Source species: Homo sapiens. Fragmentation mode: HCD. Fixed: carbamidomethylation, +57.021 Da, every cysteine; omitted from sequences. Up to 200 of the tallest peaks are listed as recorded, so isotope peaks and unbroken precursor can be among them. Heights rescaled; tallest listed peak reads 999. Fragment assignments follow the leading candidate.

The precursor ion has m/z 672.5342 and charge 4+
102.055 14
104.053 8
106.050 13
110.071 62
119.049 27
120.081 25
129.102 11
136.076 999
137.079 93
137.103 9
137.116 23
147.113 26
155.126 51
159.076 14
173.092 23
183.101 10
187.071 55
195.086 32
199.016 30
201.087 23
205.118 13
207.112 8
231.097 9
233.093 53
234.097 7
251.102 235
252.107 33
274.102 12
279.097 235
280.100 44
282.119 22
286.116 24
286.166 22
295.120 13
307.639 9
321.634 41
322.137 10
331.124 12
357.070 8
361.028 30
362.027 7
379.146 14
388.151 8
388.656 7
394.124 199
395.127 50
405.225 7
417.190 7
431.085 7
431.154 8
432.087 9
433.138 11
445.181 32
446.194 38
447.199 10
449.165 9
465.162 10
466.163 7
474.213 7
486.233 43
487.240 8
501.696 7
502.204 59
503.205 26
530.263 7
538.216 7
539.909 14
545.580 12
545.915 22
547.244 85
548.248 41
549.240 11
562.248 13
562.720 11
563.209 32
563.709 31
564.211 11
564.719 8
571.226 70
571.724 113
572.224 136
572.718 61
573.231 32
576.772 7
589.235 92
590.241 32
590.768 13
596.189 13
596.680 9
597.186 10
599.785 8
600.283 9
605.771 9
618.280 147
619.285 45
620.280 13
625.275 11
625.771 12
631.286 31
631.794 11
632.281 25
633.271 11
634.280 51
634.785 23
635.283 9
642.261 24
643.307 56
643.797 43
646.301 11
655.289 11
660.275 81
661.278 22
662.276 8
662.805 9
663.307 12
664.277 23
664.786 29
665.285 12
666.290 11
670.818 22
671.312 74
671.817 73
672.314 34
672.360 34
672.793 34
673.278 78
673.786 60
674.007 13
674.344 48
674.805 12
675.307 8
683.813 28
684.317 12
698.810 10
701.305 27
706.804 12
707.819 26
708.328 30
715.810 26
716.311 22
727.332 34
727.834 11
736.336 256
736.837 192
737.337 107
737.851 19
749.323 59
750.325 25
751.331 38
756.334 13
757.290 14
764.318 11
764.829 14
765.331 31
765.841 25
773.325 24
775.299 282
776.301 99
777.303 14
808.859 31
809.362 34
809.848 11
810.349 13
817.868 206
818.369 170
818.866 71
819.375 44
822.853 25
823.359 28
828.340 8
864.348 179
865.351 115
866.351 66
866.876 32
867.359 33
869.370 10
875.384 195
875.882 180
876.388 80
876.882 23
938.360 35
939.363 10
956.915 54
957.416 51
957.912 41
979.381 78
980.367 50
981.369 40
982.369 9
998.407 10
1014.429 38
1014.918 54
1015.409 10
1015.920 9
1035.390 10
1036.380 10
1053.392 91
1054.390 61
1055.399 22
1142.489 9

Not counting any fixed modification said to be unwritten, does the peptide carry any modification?
No modifications to list.

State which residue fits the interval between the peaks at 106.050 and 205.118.
The residue matching the gap of 99.068 is valine (V), residue mass 99.068.

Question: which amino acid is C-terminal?
S, that is, serine.

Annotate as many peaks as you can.
106.050 y1 +S; 205.118 y2 +V; 486.233 y5 +HGS; 599.785 y11++; 643.307 y12++ +S; 707.819 y13++ +E; 736.336 y14++ +G; 817.868 y15++ +Y; 545.580 y15+++; 875.384 y16++ +D; 956.915 y17++ +Y; 1014.429 y18++ +D; 195.086 b2 +HG; 282.119 b3 +S; 445.181 b4 +Y; 502.204 b5 +G; 589.235 b6 +S; 295.120 b6++; 660.275 b7 +A; 775.299 b8 +D; 388.151 b8++; 938.360 b9 +Y; 1053.392 b10 +D; 828.340 b23+++; 698.810 y13-H2O++; 727.332 y14-H2O++; 808.859 y15-H2O++; 809.362 y15-NH3++; 866.876 y16-NH3++; 571.226 b6-H2O; 286.116 b6-H2O++; 642.261 b7-H2O; 321.634 b7-H2O++; 757.290 b8-H2O; 379.146 b8-H2O++; 1035.390 b10-H2O; 417.190 a4; 632.281 a7; 159.076 internal-SA; 187.071 internal-AD; 233.093 internal-SY-H2O; 251.102 internal-SY; 274.102 internal-SAD; 279.097 internal-DY; 331.124 internal-GSAD; 394.124 internal-DYD; 465.162 internal-ADYD; 102.055 immonium E; 110.071 immonium H; 120.081 immonium F; 136.076 immonium Y; 137.079 immonium Y isotope; 234.097 internal-SY-H2O isotope; 252.107 internal-SY isotope; 280.100 internal-DY isotope; 322.137 b7-H2O++ isotope; 388.656 b8++ isotope; 395.127 internal-DYD isotope; 487.240 y5 isotope; 503.205 b5 isotope; 545.915 y15+++ isotope; 590.241 b6 isotope; 600.283 y11++ isotope; 661.278 b7 isotope; 662.276 b7 2nd isotope; 727.834 y14-H2O++ isotope; 736.837 y14++ isotope; 737.337 y14++ 2nd isotope; 776.301 b8 isotope; 777.303 b8 2nd isotope; 818.369 y15++ isotope; 818.866 y15++ 2nd isotope; 819.375 y15++ 3rd isotope; 875.882 y16++ isotope; 876.388 y16++ 2nd isotope; 876.882 y16++ 3rd isotope; 939.363 b9 isotope; 957.416 y17++ isotope; 957.912 y17++ 2nd isotope; 1054.390 b10 isotope; 1055.399 b10 2nd isotope

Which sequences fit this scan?
HGSYGSADYDYGESGFRHSQHGSVS - 99%

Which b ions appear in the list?
b2, b3, b4, b5, b6, b7, b8, b9, b10 and b23.

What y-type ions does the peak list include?
y1, y2, y5, y11, y12, y13, y14, y15, y16, y17 and y18.

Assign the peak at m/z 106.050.
m/z 106.050 represents y1, namely the last residue (S), charge 1+.